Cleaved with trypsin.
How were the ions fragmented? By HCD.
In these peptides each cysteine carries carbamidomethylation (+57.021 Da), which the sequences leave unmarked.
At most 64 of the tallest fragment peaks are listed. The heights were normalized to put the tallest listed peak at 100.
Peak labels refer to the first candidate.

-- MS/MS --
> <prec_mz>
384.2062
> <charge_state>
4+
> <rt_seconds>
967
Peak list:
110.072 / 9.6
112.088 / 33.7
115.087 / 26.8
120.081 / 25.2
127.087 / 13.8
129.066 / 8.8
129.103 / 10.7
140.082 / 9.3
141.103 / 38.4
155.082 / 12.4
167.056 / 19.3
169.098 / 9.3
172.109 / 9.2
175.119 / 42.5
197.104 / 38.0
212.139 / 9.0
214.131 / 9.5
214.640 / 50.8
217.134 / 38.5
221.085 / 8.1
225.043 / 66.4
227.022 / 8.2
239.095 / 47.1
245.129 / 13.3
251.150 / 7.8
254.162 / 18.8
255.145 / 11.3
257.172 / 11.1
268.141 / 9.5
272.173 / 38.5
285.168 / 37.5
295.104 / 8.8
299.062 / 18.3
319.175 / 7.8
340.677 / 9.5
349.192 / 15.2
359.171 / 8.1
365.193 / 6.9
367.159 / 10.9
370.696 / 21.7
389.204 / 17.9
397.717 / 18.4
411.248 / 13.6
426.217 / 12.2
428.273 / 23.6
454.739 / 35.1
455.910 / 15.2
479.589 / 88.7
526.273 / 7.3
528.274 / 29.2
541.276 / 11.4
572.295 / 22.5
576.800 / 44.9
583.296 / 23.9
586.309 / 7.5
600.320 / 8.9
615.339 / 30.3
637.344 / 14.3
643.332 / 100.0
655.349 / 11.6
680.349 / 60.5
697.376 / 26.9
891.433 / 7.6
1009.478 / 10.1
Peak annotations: 112.088 -> immonium R-NH3, 120.081 -> immonium F, 127.087 -> GP-CO internal, 129.066 -> AG internal, 141.103 -> a2+, 155.082 -> GP internal, 169.098 -> b2+, 175.119 -> y1+, 214.131 -> GR internal, 214.640 -> y3++, 217.134 -> PF-CO internal, 245.129 -> PF internal, 254.162 -> y2-H2O+, 255.145 -> y2-NH3+, 272.173 -> y2+, 285.168 -> AGR internal, 340.677 -> y6-NH3++, 349.192 -> y6++, 359.171 -> PFGG internal, 365.193 -> b4-NH3+, 367.159 -> PPGD internal, 370.696 -> b8++, 389.204 -> y7-NH3++, 397.717 -> y7++, 411.248 -> y3-NH3+, 428.273 -> y3+, 454.739 -> y9++, 455.910 -> y13+++, 479.589 -> y14+++, 526.273 -> y4-NH3+, 528.274 -> y10++, 576.800 -> y11++, 583.296 -> y5-NH3+, 600.320 -> y5+, 680.349 -> b14++, 697.376 -> y6+
Peptide call: PAGRPFGGPPGDRPR
How sure: secure, 99%
PTMs: none
Chemical formula: C67H104N24O18
Monoisotopic mass: 1532.7960 Da
Explained intensity: 62%
Observed mass: 1532.796 Da
Stretches of unproven order: G3-R4, G11-D12